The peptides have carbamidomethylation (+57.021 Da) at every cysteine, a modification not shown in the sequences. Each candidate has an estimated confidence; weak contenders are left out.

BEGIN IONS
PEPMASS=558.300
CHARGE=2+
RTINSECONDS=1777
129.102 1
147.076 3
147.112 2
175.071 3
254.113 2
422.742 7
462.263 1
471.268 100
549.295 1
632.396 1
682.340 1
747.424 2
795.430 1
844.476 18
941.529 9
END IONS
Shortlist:
* SSPPDATLSLK (99%)
Calculated mass: 1114.5870 Da
Matched intensity: 98%
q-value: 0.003
Termini: one end was not made by the enzyme
Identified fragments: y1 (147.112), y6 (632.396), y7 (747.424), y8 (844.476), y8++ (422.742), y9 (941.529), y9++ (471.268), b2 (175.071), y1-H2O (129.102), y9-H2O++ (462.263), b3-H2O (254.113), a2 (147.076), precursor-H2O++ (549.295)

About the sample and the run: The specimen is from Arabidopsis thaliana. Conditions of this sample: material: seedlings, MIK2-HA gel band; genotype: 35S::MIK2-HA overexpression; time: 2 weeks; medium: 1/2 MS plates; extract: anti-HA immunoprecipitation, in-gel trypsin digest. Peptides were produced with trypsin as the protease. The instrument in this experiment was Orbitrap Fusion Lumos; ions were fragmented by HCD.